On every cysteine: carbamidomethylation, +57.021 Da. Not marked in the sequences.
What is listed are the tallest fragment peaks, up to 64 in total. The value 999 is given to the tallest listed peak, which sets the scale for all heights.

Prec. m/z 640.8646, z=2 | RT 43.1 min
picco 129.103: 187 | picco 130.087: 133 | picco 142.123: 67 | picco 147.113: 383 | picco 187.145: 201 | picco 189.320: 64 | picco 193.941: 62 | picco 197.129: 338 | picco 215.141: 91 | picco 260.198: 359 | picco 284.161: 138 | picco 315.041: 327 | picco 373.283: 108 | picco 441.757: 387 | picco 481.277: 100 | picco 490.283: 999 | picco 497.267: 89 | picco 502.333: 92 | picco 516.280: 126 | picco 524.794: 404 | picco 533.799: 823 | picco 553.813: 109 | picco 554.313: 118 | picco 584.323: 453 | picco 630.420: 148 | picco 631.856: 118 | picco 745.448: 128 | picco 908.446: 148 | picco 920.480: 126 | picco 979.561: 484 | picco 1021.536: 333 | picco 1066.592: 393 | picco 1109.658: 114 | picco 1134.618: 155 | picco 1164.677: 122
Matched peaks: 147.113 [y1+], 260.198 [y2+], 373.283 [y3+], 630.420 [y5+], 745.448 [y6+], 441.757 [y7++], 979.561 [y8+], 490.283 [y8++], 1066.592 [y9+], 533.799 [y9++], 584.323 [y10++], 215.141 [b2+], 908.446 [b8+], 1021.536 [b9+], 1134.618 [b10+], 129.103 [y1-H2O+], 130.087 [y1-NH3+], 481.277 [y8-H2O++], 524.794 [y9-H2O++], 197.129 [b2-H2O+], 284.161 [b3-H2O+], 187.145 [a2+], 631.856 [prec-H2O++]
Call: ITSPHDKEILK
Match probability: 99%
Modifications: none; Elemental formula: C57H97N15O18; Theoretical neutral mass: 1279.7136 Da; Precursor error: +0.8 ppm; Share of listed intensity explained: 83%; Taxon: Homo sapiens; Observed mass: 1279.715 Da

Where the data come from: The sample originates from Homo sapiens. These are HCD spectra.